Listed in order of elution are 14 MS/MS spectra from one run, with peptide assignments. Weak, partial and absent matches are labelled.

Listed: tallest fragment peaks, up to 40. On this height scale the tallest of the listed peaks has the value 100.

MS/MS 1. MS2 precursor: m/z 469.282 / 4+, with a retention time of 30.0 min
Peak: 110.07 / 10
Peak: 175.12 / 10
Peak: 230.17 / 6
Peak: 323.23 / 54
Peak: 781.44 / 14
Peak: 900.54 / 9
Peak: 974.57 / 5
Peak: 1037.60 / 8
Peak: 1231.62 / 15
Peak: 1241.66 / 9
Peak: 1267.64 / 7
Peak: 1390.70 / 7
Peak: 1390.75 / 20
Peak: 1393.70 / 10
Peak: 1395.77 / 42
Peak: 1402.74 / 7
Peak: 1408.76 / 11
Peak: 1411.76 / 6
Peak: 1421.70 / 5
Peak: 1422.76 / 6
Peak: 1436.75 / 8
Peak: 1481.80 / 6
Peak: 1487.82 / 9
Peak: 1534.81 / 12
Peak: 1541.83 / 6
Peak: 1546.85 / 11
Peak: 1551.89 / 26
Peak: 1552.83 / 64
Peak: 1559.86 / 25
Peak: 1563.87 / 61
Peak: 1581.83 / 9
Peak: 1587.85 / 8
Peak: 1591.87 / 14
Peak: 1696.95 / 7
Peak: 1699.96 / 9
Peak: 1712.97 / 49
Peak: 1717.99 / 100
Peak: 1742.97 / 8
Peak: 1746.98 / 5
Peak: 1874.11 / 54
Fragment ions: none
Top hit: unidentified

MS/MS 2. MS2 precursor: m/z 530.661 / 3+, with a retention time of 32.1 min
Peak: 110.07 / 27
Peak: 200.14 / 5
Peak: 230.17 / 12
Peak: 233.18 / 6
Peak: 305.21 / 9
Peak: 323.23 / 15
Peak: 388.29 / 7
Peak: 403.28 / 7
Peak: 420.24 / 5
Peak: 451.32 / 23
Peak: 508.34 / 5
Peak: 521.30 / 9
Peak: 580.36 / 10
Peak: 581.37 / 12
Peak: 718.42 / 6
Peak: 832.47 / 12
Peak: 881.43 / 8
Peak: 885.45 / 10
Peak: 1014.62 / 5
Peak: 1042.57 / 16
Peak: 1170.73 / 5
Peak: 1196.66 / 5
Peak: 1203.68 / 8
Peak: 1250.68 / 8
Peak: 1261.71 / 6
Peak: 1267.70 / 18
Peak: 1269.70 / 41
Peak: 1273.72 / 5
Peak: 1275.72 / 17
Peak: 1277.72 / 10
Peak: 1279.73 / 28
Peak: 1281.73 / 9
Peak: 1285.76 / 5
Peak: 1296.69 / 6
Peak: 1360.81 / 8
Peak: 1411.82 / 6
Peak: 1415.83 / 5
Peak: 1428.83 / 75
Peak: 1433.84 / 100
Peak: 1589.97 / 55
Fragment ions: none
Top hit: no confident match

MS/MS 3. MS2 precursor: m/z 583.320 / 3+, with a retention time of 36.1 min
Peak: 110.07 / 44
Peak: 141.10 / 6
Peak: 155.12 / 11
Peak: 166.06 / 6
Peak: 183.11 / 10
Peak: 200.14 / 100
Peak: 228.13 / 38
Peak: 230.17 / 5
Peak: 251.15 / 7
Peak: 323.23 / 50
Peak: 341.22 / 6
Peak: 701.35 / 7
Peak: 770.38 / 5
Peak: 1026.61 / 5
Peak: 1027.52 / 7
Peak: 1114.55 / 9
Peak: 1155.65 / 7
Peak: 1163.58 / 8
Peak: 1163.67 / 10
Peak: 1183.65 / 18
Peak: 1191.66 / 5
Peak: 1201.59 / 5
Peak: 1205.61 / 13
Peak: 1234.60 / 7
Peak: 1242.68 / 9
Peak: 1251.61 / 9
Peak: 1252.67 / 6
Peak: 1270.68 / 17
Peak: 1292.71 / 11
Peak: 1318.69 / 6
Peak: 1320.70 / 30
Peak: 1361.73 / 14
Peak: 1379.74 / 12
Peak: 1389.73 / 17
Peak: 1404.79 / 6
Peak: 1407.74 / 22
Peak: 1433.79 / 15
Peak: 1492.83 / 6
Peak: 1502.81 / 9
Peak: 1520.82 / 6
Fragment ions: none
Top hit: no reliable match

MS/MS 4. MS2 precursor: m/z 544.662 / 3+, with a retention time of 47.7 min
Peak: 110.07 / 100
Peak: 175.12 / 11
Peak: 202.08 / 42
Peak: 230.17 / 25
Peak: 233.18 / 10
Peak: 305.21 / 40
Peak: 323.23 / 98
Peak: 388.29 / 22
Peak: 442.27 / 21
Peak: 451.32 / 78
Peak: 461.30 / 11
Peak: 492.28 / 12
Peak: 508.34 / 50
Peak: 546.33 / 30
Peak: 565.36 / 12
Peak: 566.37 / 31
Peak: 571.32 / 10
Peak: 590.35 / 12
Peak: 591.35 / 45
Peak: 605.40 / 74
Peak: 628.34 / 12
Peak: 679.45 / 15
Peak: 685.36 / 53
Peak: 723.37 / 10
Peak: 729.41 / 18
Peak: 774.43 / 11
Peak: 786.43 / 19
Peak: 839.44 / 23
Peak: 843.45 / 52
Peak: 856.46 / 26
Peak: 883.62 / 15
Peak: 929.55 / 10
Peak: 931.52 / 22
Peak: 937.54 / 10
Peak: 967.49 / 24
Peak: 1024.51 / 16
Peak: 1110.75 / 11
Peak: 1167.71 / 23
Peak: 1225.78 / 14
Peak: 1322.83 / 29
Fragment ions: none
Top hit: no peptide assigned

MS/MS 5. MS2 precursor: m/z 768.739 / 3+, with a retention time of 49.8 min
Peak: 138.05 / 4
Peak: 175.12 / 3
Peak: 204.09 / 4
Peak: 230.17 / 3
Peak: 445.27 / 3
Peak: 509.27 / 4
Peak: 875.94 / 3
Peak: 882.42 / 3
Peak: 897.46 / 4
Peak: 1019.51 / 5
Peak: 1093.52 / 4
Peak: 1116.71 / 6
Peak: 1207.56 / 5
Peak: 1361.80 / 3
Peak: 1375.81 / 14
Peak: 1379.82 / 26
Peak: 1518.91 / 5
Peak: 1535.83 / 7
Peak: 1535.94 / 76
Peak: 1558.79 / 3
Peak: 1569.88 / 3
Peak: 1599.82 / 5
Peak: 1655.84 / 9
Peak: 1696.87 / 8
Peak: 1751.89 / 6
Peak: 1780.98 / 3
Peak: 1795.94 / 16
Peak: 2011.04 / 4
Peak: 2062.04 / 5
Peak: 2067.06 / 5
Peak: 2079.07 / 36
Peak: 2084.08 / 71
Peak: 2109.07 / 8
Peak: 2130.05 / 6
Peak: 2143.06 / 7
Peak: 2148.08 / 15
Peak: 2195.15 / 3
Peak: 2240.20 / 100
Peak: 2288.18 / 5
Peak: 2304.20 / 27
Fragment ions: none
Top hit: no confident match

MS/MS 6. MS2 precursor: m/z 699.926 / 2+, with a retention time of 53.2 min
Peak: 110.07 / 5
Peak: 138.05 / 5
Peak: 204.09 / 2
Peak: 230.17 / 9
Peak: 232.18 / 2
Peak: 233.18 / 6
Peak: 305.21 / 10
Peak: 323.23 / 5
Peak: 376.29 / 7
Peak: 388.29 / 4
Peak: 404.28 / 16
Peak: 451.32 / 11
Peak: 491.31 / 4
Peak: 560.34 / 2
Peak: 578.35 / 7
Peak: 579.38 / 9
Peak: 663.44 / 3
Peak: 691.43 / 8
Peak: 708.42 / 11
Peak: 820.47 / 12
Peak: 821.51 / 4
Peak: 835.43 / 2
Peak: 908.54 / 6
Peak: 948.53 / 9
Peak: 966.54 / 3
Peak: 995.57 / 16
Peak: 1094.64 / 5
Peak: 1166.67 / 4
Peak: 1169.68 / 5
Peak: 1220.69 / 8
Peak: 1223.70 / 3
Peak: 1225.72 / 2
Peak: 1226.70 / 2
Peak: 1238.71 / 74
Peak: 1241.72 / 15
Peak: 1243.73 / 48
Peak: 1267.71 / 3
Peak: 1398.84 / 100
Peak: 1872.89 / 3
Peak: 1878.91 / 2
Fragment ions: none
Top hit: none found

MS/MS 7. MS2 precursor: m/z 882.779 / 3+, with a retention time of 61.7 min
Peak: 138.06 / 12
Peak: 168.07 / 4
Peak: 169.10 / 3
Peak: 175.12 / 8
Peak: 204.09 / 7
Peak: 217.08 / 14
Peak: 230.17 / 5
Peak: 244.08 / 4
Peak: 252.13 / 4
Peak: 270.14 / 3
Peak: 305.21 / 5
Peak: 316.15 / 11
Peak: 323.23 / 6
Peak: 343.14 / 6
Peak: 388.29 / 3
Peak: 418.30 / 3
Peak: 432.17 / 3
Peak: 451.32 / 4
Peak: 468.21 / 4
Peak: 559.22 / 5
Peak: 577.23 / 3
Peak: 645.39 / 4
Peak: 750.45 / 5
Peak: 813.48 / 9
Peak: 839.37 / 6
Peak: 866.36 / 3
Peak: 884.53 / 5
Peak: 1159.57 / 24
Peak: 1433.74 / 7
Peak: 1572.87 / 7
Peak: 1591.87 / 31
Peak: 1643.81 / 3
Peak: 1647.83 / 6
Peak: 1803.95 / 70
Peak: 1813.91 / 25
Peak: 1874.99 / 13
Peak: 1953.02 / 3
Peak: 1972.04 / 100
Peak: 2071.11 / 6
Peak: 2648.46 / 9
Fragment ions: none
Top hit: none found

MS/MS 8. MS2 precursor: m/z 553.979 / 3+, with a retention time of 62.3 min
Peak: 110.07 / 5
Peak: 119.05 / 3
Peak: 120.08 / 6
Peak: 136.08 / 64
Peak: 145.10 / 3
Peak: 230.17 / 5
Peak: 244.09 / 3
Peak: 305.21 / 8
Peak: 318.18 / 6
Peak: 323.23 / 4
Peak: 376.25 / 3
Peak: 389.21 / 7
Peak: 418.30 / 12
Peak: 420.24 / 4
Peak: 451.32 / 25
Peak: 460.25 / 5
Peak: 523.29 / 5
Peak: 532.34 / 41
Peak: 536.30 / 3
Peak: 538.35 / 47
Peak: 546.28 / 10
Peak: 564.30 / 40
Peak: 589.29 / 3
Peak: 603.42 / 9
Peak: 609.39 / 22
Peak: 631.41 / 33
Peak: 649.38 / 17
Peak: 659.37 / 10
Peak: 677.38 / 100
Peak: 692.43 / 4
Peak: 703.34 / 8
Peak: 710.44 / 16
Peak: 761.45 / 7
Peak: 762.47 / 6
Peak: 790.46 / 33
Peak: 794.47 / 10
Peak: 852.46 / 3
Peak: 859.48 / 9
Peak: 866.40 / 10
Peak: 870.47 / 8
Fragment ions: none
Top hit: unidentified

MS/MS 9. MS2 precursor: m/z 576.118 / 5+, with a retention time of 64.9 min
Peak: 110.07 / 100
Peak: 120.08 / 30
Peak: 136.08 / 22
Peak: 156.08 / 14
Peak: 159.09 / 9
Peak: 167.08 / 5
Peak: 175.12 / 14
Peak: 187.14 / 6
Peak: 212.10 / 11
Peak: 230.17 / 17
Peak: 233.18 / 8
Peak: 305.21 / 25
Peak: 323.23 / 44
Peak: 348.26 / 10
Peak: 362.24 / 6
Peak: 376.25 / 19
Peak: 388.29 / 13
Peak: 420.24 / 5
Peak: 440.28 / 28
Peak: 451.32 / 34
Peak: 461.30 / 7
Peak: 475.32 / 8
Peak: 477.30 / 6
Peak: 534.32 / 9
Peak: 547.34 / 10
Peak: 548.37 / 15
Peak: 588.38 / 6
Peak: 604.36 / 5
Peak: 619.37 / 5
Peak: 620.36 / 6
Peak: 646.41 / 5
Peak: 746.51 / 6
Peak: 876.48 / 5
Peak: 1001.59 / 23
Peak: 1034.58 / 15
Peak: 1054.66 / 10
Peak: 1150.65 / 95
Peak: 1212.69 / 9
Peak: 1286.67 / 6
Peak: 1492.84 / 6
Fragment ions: none
Top hit: no reliable match

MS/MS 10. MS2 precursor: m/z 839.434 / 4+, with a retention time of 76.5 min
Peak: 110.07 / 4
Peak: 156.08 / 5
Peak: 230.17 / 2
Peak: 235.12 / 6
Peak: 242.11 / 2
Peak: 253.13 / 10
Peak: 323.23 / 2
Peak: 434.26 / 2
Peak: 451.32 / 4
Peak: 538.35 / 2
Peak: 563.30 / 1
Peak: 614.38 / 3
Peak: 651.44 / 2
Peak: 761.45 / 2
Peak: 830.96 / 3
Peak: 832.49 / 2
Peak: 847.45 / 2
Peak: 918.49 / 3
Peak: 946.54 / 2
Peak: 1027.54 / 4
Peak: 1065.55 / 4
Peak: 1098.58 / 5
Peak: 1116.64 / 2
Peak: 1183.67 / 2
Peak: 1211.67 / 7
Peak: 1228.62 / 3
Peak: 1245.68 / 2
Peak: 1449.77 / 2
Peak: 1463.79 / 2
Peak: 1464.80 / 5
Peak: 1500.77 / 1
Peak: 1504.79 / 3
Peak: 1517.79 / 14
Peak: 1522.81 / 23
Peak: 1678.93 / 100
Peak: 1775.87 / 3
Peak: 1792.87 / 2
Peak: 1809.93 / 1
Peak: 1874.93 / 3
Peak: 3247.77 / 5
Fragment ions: none
Top hit: unknown

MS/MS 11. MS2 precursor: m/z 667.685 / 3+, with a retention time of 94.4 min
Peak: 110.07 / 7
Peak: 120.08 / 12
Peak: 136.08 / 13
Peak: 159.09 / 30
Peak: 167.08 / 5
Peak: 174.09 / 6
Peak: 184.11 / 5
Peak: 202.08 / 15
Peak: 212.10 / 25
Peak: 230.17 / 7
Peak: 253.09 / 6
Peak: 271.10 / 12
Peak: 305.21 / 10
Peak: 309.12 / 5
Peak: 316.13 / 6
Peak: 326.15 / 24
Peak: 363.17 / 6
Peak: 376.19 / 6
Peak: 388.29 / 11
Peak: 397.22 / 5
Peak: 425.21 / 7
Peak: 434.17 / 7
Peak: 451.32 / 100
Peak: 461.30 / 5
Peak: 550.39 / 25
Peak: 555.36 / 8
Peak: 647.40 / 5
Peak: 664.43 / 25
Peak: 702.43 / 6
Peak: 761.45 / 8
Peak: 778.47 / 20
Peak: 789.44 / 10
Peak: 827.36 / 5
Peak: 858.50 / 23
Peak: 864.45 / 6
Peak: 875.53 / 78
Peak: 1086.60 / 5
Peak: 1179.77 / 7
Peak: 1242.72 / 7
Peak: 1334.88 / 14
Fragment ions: none
Top hit: not identified

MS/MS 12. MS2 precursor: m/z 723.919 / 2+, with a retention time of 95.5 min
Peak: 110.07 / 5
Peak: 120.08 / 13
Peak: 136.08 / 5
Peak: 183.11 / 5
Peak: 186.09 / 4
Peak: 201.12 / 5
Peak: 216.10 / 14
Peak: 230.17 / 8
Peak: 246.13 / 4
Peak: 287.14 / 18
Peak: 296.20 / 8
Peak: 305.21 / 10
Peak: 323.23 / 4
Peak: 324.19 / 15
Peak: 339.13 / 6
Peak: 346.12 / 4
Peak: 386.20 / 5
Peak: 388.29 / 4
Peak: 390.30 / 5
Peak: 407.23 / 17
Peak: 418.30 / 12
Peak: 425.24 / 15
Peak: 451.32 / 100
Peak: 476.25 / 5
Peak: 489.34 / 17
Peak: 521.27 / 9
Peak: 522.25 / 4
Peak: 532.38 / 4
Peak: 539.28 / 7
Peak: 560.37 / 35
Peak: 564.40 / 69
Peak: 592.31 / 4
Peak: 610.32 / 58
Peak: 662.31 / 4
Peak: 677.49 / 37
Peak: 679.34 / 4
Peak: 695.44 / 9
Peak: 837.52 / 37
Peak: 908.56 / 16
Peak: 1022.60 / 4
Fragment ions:
| m/z | ion |
|---|---|
| 451.32 | y1 +K[TMTpro] |
| 564.40 | y2 +L |
| 677.49 | y3 +L |
| 837.52 | y4 +C[Carbamidomethyl] |
| 610.32 | b3 +[TMTpro]-TM[Oxidation]G |
| 592.31 | b3-H2O |
| 305.21 | intact tag |
Top hit: [TMTpro]-TM[Oxidation]GC[Carbamidomethyl]LLK[TMTpro] (0.30); something else (0.70)

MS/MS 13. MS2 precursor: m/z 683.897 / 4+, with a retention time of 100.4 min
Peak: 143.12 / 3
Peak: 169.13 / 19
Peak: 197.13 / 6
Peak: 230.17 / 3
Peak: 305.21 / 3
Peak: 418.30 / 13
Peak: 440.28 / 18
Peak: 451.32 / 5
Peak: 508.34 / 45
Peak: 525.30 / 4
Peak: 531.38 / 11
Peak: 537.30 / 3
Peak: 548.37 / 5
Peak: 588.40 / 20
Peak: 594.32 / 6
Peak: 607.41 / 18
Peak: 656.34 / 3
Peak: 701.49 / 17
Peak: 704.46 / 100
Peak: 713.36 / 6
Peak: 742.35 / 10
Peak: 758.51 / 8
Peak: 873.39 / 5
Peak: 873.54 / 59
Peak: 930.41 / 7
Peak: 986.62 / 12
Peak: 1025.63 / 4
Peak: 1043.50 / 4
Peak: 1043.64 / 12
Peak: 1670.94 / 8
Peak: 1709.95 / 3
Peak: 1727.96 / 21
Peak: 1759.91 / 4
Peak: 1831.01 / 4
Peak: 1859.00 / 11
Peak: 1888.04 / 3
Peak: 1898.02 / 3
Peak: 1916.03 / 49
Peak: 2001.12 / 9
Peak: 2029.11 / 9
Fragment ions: none
Top hit: no peptide assigned

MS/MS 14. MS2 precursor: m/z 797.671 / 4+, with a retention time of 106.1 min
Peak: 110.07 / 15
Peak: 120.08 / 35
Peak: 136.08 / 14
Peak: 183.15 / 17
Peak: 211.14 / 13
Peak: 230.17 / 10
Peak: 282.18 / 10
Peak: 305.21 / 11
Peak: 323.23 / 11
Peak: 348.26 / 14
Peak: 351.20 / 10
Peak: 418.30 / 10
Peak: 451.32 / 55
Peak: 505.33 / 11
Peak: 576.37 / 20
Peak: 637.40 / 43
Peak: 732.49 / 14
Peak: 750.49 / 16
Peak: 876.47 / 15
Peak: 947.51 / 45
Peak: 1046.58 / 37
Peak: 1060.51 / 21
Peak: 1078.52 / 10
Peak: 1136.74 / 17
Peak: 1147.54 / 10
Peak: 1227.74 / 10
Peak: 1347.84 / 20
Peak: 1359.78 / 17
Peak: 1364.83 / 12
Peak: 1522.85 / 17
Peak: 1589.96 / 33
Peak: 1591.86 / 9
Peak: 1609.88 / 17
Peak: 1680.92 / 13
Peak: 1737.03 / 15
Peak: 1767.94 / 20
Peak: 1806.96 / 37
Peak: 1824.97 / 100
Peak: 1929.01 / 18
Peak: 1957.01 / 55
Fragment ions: none
Top hit: no reliable match

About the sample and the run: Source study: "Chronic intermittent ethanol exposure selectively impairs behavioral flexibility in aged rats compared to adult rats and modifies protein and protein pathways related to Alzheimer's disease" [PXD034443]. This one is from Rattus norvegicus. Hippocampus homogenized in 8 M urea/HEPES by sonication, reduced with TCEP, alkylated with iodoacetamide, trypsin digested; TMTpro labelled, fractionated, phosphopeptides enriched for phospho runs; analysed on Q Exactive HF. Conditions of this sample: material: hippocampus; time: young adult (8 weeks old at start); tmt mix: ethanol gavage and water gavage rats; fraction: 4. Digest: trypsin. Measurements were performed with Q Exactive HF as the instrument.